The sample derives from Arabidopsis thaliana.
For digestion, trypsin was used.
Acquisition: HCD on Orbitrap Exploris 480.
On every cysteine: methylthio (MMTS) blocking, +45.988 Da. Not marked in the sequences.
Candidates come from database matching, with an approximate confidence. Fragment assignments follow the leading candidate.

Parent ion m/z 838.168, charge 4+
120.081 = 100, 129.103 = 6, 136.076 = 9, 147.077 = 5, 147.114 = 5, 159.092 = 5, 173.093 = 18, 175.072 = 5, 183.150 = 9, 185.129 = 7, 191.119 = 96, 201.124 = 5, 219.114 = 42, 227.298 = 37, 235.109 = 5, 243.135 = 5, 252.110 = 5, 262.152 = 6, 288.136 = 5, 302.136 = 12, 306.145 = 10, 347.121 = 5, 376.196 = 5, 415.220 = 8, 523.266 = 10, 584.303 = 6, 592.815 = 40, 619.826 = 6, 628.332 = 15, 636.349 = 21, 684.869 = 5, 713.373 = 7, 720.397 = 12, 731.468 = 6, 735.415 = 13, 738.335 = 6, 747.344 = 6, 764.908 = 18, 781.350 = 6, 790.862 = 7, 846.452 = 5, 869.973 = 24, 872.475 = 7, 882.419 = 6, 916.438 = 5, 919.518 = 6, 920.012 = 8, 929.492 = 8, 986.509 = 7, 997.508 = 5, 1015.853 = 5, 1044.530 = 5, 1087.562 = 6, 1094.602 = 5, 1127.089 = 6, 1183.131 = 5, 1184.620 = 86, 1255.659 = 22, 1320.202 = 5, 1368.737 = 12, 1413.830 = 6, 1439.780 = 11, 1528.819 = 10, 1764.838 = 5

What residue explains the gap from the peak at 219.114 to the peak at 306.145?
Observed 87.031, residue mass 87.032, matched to serine (S).

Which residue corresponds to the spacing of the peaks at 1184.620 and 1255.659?
Taking the difference yields 71.039, in agreement with alanine (A), residue mass 71.037.

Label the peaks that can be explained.
376.196 y_3 +SNR, 523.266 y_4 +F, 636.349 y_5 +L, 735.415 y_6 +V, 872.475 y_7 +H, 986.509 y_8 +N, 1087.562 y_9 +T, 1184.620 y_10 +P, 592.815 y_10++, 1255.659 y_11 +A, 628.332 y_11++, 1368.737 y_12 +L, 684.869 y_12++, 1439.780 y_13 +A, 720.397 y_13++, 713.373 y_19+++, 1183.131 y_21++ +IN, 846.452 y_23+++ +TA, 1044.530 y_29+++, 219.114 b_2 +AF, 306.145 b_3 +S, 584.303 y_10-NH3++, 619.826 y_11-NH3++, 288.136 b_3-H2O, 790.862 b_15-NH3++, 191.119 a_2, 147.077 int(SS-CO), 173.093 int(TA), 175.072 int(SS), 185.129 int(AI), 235.109 int(FS), 252.110 int(NH), 302.136 int(TEA), 347.121 int(SSGD), 415.220 int(TEAI), 120.081 imm F

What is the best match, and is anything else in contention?
1. AFSSGDFTTAINHFTEAIALAPTNHVLFSNR [near certain, 99%]

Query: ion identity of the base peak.
m/z 120.081 = imm F; the immonium ion of phenylalanine.

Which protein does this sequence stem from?
Hsp70-Hsp90 organizing protein 1 (HOP1, Q9LNB6), residues 12 to 42 (other genes whose proteins hold it: 1).

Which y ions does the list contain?
y3, y4, y5, y6, y7, y8, y9, y10, y11, y12, y13, y19, y21, y23 and y29.